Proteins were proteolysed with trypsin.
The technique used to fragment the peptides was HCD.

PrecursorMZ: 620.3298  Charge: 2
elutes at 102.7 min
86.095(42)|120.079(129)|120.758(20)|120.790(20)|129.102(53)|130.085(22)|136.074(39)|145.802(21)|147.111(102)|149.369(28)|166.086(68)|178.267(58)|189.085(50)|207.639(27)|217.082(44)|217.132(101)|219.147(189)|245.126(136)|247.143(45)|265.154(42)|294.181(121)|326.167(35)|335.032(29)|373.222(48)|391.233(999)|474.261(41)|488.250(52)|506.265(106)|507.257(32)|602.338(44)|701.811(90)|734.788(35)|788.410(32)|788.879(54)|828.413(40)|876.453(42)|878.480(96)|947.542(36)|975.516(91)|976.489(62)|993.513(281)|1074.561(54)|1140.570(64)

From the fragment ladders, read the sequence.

Precursor: m/z 620.3298; charge: 2+; neutral mass: 1238.645 Da.

From the C-terminus, the y series, with water plus one proton (19.018) as its origin:
y1 166.086: +147.068 = F
y2 265.154: +99.068 = V
y? 878.480: +613.326 = a gap, not read here
y? 993.513: +115.033 = D
y? 1140.570: +147.057 = F
Between the last y ion and the whole peptide (MH+): 99.08 = V

Reading from the N-terminal end, the b series starts at a proton (1.007):
b2 247.143: +246.136 = tentatively F + V, order unknown
b? 876.453: +629.310 = a gap, not read here
b? 975.516: +99.063 = V
Beyond the last b ion, up to the whole peptide (MH+, less water): 246.13 = tentatively F + V, order unknown

From b 876.453, y 878.480 and the neutral mass: 514.27 = a gap, not read here

Sequence with mass gaps: VFD(514.27 Da)VVF.

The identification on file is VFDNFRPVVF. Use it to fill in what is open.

The gap of 514.27 is NFRP, calculated 514.265.
Total: 1238.645 Da calculated, 1238.645 Da from the precursor.

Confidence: 0.99
Interpreted peaks: 120.079 -> immonium F | 166.086 -> y1 | 219.147 -> a2 | 247.143 -> b2 | 265.154 -> y2 | 488.250 -> b8^2+ | 876.453 -> b7 | 878.480 -> y7 | 975.516 -> b8 | 976.489 -> y8-17 | 993.513 -> y8 | 1074.561 -> b9 | 1140.570 -> y9